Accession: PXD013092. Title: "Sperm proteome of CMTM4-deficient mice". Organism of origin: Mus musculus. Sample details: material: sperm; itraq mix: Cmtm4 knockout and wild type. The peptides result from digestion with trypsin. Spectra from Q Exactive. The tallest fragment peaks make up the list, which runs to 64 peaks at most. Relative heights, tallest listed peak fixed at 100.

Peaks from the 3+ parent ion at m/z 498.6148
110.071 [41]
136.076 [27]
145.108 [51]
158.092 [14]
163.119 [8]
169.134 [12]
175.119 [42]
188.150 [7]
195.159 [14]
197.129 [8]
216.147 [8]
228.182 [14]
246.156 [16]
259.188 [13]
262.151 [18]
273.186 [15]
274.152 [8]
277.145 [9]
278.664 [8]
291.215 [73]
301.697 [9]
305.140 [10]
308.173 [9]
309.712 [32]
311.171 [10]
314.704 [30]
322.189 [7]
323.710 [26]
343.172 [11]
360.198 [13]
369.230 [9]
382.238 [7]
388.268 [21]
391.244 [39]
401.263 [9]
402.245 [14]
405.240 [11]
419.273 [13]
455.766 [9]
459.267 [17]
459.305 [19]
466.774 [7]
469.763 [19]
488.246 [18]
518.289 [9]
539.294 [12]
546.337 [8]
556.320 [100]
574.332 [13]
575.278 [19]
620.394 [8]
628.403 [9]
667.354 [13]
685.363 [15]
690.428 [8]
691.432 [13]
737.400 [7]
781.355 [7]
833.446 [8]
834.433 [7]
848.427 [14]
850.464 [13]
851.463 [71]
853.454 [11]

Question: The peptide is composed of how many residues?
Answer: The peptide is 10 residues long.

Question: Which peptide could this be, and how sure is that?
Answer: (+144.10)-K(+144.10)QTYEPVNAR
Posterior probability: 0.99

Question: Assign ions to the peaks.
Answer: 136.076 is Y immonium, 145.108 is intact tag, 158.092 is y1-NH3, 175.119 is y1, 246.156 is y2, 273.186 is b2^2+, 278.664 is y5^2+, 311.171 is PVN internal, 314.704 is b3-H2O^2+, 323.710 is b3^2+, 343.172 is y3-NH3, 360.198 is y3, 405.240 is b4^2+, 459.267 is y4, 469.763 is b5^2+, 518.289 is b6^2+, 539.294 is y5-NH3, 556.320 is y5, 628.403 is b3-H2O, 667.354 is y6-H2O, 685.363 is y6, 848.427 is y7

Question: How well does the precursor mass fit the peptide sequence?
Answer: Theoretical m/z 498.6153; mass error -1.1 ppm.